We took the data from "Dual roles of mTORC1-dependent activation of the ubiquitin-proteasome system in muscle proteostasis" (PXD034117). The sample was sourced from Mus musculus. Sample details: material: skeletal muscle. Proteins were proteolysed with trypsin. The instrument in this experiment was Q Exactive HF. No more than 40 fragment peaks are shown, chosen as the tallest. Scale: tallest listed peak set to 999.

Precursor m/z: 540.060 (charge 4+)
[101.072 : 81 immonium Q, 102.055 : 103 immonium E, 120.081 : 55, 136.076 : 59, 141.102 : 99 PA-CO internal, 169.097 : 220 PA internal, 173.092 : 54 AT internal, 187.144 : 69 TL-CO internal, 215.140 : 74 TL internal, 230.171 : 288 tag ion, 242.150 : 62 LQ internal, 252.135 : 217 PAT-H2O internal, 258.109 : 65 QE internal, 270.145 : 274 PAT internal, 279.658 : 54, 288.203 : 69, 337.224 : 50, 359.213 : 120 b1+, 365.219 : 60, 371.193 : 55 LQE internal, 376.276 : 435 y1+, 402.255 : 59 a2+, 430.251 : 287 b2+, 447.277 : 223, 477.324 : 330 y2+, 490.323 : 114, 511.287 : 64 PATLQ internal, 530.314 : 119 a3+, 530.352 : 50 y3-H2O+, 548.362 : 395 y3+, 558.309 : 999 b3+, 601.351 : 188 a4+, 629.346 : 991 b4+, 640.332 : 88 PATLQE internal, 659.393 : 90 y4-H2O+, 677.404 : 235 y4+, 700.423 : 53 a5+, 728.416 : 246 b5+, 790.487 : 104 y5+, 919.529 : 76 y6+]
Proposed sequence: (tmt)-EAQAVPATLQELEATK(tmt) - confident, 99%
Modified residues: a TMT 6/10/11-plex tag on the N-terminus and a TMT 6/10/11-plex tag on K16
Elemental formula: C89[13C]8H163N21[15N]2O31
Matched intensity: 91%
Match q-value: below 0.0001
Organism: Mus musculus
Neutral mass: 2156.211 Da